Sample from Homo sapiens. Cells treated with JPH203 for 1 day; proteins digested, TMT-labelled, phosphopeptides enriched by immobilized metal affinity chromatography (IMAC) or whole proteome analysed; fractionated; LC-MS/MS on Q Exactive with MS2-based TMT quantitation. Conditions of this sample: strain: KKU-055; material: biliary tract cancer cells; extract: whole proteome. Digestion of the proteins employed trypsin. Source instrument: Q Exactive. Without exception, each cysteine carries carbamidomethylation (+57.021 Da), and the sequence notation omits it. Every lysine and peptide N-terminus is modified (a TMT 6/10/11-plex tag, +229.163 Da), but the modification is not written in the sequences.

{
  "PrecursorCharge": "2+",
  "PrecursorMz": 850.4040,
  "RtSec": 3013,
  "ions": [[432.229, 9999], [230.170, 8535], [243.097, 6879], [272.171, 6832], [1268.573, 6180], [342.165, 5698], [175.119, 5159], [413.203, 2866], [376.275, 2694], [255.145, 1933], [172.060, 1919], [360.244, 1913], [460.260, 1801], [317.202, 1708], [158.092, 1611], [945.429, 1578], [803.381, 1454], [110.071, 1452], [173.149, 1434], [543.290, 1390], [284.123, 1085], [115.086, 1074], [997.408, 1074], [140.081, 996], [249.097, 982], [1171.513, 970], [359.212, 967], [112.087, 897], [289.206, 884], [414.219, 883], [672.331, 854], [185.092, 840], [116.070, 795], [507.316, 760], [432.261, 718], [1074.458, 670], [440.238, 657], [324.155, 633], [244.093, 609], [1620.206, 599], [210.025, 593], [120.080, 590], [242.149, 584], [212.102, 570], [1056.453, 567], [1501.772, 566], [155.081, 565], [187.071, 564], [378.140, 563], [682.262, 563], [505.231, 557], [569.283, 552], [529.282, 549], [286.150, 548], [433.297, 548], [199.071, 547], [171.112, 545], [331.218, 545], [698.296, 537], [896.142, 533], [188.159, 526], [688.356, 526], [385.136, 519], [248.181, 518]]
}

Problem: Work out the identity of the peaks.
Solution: [(175.12, "y1"), (272.17, "y2"), (543.29, "y5"), (672.33, "y6"), (945.43, "y9"), (1171.51, "y11"), (1268.57, "y12"), (317.20, "b1"), (432.23, "b2"), (529.28, "b3"), (158.09, "y1-NH3"), (255.15, "y2-NH3"), (1056.45, "y10-H2O"), (414.22, "b2-H2O"), (289.21, "a1"), (187.07, "internal-EG"), (284.12, "internal-PEG"), (324.16, "internal-PPE"), (112.09, "immonium R-NH3"), (230.17, "whole tag")]

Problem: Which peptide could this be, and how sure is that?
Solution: SDPPEGSEEAAEPR
Probability correct: 99%

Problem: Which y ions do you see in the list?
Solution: y1, y2, y5, y6, y9, y11 and y12.